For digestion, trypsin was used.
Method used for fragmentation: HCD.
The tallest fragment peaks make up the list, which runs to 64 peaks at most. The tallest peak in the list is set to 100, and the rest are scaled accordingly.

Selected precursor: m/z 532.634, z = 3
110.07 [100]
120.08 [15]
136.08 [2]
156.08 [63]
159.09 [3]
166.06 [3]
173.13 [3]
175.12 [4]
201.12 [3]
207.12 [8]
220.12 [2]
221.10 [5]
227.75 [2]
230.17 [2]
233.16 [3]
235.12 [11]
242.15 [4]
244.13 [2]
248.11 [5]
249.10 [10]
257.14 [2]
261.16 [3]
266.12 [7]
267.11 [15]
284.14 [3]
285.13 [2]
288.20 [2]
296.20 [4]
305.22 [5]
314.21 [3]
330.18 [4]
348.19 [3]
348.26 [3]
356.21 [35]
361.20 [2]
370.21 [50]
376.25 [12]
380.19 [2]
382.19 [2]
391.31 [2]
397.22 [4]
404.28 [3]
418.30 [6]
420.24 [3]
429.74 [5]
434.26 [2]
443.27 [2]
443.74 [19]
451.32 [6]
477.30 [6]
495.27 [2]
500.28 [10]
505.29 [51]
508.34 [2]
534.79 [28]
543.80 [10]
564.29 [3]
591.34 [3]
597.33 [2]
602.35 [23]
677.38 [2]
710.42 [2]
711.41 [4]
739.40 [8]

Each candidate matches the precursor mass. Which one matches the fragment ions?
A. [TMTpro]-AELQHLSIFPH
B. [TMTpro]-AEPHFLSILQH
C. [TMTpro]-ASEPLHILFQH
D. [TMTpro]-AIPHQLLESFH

Option B.

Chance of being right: 99%
What each peak is: {"156.08": "y1 +H", "284.14": "y2 +Q", "397.22": "y3 +L", "597.33": "y5 +SI", "710.42": "y6 +L", "376.25": "b1 +[TMTpro]-A", "505.29": "b2 +E", "602.35": "b3 +P", "739.40": "b4 +H", "370.21": "b4 2+", "443.74": "b5 2+ +F", "500.28": "b6 2+ +L", "543.80": "b7 2+ +S", "266.12": "y2-H2O", "267.11": "y2-NH3", "380.19": "y3-NH3", "420.24": "y7-H2O 2+", "361.20": "b4-H2O 2+", "534.79": "b7-H2O 2+", "591.34": "b8-H2O 2+", "348.26": "a1", "477.30": "a2", "711.41": "a4", "173.13": "int. LS-CO", "201.12": "int. LS", "207.12": "int. PH-CO", "233.16": "int. FL-CO", "235.12": "int. PH", "242.15": "int. LQ", "257.14": "int. HF-CO", "261.16": "int. FL", "285.13": "int. HF", "296.20": "int. LSI-H2O", "314.21": "int. LSI", "330.18": "int. FLS-H2O", "348.19": "int. FLS", "382.19": "int. PHF", "495.27": "int. PHFL", "110.07": "immonium H", "120.08": "immonium F", "305.22": "cleaved tag"}